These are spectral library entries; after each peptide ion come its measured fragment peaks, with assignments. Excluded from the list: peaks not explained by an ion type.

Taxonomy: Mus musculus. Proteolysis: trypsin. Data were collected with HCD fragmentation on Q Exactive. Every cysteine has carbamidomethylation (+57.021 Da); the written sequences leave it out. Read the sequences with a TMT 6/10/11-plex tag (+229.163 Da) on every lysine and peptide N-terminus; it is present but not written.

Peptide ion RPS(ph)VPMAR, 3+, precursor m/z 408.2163
[474.2501, 100] [y4]
[276.6768, 81] [b3-98^2+]
[175.1192, 63] [y1]
[230.1705, 40] [tag ion]
[375.5574, 31] [parent-98^3+]
[377.1971, 29] [y3]
[242.1662, 27] [b2^2+]
[193.6397, 25] [b1^2+]
[326.2111, 25] [b4-98^2+]
[201.1059, 23] [int PM-28]
[158.0927, 20] [y1-17]
[237.6286, 19] [y4^2+]
[457.2230, 18] [y4-17]
[229.1008, 18] [int PM]
[246.1564, 17] [y2]
[374.7374, 17] [b5-98^2+]
[229.1301, 15] [y2-17]
[739.3926, 13] [y7-98]
[300.1381, 10] [int PMA]
[360.1704, 9] [y3-17]
[573.3182, 9] [y5]
[483.3256, 9] [b2]
[642.3403, 8] [y6-98]
[386.2729, 7] [b1]
[440.2595, 7] [b6-98^2+]
[466.2968, 6] [b2-17]
Certainty: confident

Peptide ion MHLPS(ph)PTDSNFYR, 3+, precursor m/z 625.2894
[230.1707, 100] [tag ion]
[498.2706, 95] [b2]
[361.2113, 68] [b1]
[686.3266, 41] [y5]
[470.2762, 39] [a2]
[175.1194, 29] [y1]
[136.0760, 26] [imm. Y]
[611.3550, 19] [b3]
[120.0812, 19] [imm. F]
[333.2165, 18] [a1]
[801.3530, 17] [y6]
[583.3608, 13] [a3]
[902.4012, 13] [y7]
[999.4564, 12] [y8]
[249.6388, 8] [b2^2+]
[1165.5321, 8] [y10-98]
[158.0927, 7] [y1-17]
[321.1559, 7] [y2-17]
[485.2520, 6] [y3]
[202.0825, 6] [int SN]
Certainty: confident

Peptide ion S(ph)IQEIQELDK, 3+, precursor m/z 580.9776
[230.1706, 100] [tag ion]
[376.2763, 88] [y1]
[491.3037, 49] [y2]
[412.2762, 40] [b2-98]
[669.3783, 37] [b4-98]
[767.3546, 34] [b4]
[604.3876, 26] [y3]
[638.3125, 24] [b3]
[540.3356, 19] [b3-98]
[397.1693, 14] [b1]
[240.0983, 13] [int QE-18]
[733.4302, 12] [y4]
[739.3604, 9] [a4]
[782.4640, 7] [b5-98]
[258.1093, 7] [int QE]
[844.4630, 6] [y5-17]
[715.4173, 4] [y4-18]
[242.1503, 4] [int IQ]
[610.3179, 4] [a3]
[861.4878, 4] [y5]
Certainty: confident